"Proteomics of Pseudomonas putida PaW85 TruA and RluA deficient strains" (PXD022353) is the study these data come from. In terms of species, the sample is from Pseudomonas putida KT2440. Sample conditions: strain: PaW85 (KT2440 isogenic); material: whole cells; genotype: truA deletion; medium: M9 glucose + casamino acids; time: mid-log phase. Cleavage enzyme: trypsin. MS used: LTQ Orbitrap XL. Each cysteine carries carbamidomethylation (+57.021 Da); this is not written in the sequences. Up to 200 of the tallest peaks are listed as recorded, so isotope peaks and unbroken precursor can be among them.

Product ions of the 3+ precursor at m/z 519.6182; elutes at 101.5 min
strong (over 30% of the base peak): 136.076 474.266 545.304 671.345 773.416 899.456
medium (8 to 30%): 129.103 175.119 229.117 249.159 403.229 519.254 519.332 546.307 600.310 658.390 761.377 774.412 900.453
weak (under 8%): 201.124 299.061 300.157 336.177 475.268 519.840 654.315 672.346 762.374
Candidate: KATNGQALDLAAVER [almost certain, 99%]
Modified residues: none
Chemical formula: C65H113N21O23
Source protein: ATP-dependent RNA helicase DeaD (deaD, Q88LR1)
Observed mass: 1555.833 Da
Residues whose order the peaks leave open: K1-Q6, V13-E14
Fragment matches: y1 (175.119) | internal LD-CO (201.124) | internal LD (229.117) | internal ALD (300.157) | b7++ (336.177) | y3 (403.229) | y4 (474.266) | y4 isotope (475.268) | y5 (545.304) | y5 isotope (546.307) | b6 (600.310) | b7-NH3 (654.315) | y6 (658.390) | b7 (671.345) | b7 isotope (672.346) | y7 (773.416) | y7 isotope (774.412) | b9 (899.456) | b9 isotope (900.453)